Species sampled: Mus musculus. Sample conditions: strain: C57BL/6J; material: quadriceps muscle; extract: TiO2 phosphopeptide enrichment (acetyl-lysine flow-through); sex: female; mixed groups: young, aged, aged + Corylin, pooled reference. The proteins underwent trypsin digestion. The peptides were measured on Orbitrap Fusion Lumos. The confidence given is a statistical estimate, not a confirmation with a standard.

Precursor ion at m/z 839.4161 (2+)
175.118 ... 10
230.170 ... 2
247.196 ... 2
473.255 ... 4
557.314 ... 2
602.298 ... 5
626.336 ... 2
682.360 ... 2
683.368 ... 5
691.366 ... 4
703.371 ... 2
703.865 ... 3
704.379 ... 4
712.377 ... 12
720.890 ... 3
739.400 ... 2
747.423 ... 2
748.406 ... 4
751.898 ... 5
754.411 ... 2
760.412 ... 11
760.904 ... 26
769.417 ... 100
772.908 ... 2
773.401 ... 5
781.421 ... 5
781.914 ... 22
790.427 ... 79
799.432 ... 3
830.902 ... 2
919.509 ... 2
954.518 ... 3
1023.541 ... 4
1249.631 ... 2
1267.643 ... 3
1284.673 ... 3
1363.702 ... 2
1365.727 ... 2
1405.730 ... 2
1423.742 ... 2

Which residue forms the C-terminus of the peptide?
Arginine, i.e. R.

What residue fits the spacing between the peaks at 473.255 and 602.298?
The step is 129.043; glutamate (E) has residue mass 129.043 and matches it.

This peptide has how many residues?
11 residues in total.

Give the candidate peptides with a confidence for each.
(tmt)-NEEPVRS(ph)PERR (confidence 0.99)

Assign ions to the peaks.
y(1)	175.118
y(4)	557.314
b(2)	473.255
b(3)	602.298
b(6)	954.518
y(5)-H3PO4	626.336
b(7)-H3PO4	1023.541
b(9)-H3PO4	1249.631
b(10)-H3PO4	1405.730
b(10)-H3PO4 2+	703.371
prec-H3PO4 2+	790.427
prec-NH3 2+	830.902
cleaved tag	230.170

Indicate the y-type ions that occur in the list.
y1 and y4.

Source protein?
SWI/SNF complex subunit SMARCC1 (Smarcc1, P97496), residues 303 to 313.

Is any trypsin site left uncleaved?
2 (after R6 and R10).

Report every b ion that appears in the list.
b2, b3 and b6.